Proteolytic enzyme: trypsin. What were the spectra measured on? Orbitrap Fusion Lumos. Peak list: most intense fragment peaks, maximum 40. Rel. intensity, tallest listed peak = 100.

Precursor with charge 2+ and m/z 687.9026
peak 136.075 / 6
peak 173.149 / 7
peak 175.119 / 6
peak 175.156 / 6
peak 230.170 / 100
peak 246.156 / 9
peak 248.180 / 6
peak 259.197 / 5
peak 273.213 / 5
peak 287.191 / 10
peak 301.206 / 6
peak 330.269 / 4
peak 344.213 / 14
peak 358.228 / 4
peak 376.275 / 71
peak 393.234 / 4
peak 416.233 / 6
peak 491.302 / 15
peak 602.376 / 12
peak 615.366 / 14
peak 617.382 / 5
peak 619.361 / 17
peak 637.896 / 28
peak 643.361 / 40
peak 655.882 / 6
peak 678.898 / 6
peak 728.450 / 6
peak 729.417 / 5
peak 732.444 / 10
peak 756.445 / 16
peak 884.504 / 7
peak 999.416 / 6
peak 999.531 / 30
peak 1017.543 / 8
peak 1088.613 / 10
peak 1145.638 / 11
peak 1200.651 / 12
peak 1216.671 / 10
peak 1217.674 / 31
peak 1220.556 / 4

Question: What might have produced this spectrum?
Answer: (tmt)-ADQVLQDK(tmt) 99%

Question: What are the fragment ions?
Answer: intact tag at 230.170, a1 at 273.213, b1 at 301.206, y1 at 376.275, b2 at 416.233, y2 at 491.302, a4 at 615.366, y3 at 619.361, b4 at 643.361, precursor-H2O(2+) at 678.898, a5 at 728.450, y4 at 732.444, b5 at 756.445, b6 at 884.504, b7 at 999.531

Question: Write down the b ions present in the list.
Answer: b1, b2, b4, b5, b6 and b7.

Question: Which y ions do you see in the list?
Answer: y1, y2, y3 and y4.

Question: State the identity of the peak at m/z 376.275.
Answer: m/z: 376.275 | Ion: y1 | Description: the last residue (K), charge 1+

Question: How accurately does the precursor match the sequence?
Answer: Calc. m/z 687.9033, error -1.0 ppm.